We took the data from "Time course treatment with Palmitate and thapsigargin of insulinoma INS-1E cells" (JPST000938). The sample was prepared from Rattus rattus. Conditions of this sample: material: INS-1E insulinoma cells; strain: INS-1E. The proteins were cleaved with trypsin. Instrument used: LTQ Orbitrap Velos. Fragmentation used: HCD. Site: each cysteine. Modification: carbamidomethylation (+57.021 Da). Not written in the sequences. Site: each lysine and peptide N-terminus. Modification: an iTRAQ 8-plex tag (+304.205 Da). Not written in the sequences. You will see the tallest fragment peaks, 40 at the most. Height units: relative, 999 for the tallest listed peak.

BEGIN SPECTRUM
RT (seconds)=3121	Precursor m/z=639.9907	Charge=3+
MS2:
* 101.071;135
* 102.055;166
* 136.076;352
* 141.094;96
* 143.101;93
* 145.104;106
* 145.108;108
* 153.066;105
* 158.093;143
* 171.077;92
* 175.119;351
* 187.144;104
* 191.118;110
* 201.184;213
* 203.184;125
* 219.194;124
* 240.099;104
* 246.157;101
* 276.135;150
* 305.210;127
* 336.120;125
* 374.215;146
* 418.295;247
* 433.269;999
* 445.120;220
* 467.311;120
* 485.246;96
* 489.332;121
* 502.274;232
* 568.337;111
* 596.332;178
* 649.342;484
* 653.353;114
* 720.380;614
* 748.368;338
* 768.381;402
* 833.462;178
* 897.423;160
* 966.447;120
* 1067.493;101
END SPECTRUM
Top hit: QYGDESTLAFQQAR
Chance of being right: 99%
Mods: only the fixed ones
Chemical formula: C76[13C]7H128N23[15N]O28
Precursor mass error: -1.7 ppm
Bonds covered: 12 of 13
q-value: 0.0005
Residues the ladder does not order: S6-T7
Peak labels:
mz,ion
101.07,imm Q
102.06,imm E
136.08,imm Y
158.09,y1-NH3
175.12,y1
246.16,y2
276.14,internal FQ
305.21,whole tag
336.12,internal YGD
374.22,y3
433.27,b1
485.25,y4-NH3
502.27,y4
568.34,a2
596.33,b2
649.34,y5
653.35,b3
720.38,y6
768.38,b4
833.46,y7
897.42,b5
966.45,b6-H2O
1067.49,b7-H2O